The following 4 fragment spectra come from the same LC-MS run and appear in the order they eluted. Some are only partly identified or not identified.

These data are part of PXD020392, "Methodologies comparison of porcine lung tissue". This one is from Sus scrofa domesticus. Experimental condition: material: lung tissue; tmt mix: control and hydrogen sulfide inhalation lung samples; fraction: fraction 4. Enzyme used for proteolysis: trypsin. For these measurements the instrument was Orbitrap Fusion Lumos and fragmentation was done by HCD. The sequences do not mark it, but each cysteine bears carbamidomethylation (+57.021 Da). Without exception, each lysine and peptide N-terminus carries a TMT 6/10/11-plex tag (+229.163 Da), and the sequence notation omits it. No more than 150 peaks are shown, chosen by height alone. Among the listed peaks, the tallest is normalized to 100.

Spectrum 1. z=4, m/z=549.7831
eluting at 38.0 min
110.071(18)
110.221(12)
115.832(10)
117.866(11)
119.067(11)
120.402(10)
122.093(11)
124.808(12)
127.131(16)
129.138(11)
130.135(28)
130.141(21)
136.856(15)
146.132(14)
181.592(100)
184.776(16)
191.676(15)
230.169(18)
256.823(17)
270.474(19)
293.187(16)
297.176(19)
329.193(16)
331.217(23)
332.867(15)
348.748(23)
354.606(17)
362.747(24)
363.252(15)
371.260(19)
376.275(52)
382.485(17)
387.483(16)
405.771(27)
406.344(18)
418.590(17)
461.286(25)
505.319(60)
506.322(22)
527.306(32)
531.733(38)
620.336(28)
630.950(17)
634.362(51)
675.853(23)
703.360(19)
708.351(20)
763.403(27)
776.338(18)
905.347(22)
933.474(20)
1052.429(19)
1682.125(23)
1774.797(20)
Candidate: no peptide assigned

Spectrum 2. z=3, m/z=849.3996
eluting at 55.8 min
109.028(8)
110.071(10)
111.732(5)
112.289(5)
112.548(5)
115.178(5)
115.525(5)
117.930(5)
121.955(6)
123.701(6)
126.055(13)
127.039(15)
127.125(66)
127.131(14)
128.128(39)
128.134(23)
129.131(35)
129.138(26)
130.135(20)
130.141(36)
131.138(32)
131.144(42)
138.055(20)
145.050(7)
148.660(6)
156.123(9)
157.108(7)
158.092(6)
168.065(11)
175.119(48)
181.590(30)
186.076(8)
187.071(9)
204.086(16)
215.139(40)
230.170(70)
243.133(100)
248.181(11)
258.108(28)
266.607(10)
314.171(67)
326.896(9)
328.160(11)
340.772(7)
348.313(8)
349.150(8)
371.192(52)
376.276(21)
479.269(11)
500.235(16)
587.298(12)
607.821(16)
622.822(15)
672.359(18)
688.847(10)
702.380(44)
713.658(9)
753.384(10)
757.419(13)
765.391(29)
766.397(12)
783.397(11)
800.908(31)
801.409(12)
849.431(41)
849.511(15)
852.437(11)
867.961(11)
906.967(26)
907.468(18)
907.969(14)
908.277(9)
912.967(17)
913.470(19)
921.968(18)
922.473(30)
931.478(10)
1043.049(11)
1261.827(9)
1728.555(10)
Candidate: no peptide assigned

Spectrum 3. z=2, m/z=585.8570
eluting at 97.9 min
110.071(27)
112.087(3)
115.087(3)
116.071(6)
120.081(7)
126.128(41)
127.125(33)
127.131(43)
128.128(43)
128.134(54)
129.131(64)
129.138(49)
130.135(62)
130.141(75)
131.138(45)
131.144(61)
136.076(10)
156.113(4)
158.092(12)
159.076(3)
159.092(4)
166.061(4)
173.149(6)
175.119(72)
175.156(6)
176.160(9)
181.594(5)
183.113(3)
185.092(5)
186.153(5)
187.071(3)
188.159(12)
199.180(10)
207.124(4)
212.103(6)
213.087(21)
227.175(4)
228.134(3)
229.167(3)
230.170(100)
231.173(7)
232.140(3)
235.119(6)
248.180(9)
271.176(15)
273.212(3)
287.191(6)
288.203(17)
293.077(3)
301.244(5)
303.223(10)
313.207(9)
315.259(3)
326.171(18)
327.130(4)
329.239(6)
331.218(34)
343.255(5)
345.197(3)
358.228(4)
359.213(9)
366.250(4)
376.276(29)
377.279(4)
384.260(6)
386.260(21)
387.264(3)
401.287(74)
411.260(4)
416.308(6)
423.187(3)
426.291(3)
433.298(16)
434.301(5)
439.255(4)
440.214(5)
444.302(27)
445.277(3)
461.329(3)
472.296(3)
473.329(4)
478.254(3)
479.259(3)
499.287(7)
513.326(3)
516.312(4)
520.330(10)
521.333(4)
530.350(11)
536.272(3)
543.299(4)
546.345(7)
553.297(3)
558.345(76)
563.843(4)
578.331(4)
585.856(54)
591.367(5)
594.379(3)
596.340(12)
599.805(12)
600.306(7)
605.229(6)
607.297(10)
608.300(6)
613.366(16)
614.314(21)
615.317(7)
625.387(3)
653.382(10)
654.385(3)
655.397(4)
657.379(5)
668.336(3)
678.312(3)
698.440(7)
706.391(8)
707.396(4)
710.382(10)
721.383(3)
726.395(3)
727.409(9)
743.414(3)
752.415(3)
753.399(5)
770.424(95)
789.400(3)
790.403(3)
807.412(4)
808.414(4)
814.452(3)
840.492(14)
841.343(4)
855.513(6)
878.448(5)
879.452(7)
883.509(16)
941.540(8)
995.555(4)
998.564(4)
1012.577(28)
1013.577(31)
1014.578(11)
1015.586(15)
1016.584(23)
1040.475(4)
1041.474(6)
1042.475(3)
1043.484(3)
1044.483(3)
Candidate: not identified

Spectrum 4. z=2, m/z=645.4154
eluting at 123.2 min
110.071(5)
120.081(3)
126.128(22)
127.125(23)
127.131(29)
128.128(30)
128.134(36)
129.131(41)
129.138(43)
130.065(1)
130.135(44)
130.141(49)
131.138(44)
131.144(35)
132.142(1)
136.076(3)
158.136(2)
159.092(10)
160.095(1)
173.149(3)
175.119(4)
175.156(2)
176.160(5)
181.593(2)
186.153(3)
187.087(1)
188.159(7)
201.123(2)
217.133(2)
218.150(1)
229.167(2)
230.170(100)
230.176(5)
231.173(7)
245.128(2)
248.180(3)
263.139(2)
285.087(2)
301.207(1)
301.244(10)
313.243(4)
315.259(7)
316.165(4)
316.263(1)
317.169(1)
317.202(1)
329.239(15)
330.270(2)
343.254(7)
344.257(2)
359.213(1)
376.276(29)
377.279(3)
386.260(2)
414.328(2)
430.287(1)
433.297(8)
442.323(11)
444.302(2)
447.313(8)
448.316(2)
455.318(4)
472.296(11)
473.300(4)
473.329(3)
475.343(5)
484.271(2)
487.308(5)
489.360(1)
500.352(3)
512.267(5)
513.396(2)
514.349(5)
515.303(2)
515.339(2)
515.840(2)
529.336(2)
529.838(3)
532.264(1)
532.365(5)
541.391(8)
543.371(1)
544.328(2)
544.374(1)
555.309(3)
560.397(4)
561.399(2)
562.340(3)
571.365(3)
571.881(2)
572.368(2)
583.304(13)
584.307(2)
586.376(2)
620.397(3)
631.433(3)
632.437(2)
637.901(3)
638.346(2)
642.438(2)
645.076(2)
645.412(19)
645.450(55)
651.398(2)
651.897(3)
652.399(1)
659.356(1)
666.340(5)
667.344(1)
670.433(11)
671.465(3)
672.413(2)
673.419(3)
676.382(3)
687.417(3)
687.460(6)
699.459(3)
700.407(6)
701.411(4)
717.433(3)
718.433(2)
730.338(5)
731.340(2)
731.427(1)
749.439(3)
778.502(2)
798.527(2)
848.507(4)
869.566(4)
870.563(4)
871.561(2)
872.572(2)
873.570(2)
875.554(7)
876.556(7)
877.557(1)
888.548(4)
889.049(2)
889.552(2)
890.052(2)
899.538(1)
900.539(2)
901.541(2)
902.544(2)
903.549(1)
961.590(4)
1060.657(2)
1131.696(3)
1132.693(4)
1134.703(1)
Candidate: VIVEMLK 80%; or IVVEMIK 5%
More than one peptide fits the precursor and some of the fragments.
Labelled peaks, assuming the first:
  230.17 whole tag
  130.14 tag reporter
  131.14 tag reporter
  130.14 tag reporter
  129.14 tag reporter
  129.13 tag reporter
  128.13 tag reporter
  131.14 tag reporter
  128.13 tag reporter
  127.13 tag reporter
  376.28 y1
  127.13 tag reporter
  126.13 tag reporter
  645.41 parent^2+
  329.24 b1
  442.32 b2
  670.43 b4
  472.30 y6-H2O^2+
  301.24 a1
  541.39 b3
  231.17 whole tag isotope
  961.59 y6
  848.51 y5
  377.28 y1 isotope
  620.40 y3
  749.44 y4
  414.33 a2
  642.44 a4
  513.40 a3
  489.36 y2
  731.43 y4-H2O
  132.14 tag reporter isotope
Likely co-fragmented peptide: IEVEKPFAIAK, 3+, precursor 644.74. Ions: y2 447.31, y3 560.40, b3 571.37, y4 631.43, b4 700.41, y5 778.50, y6 875.55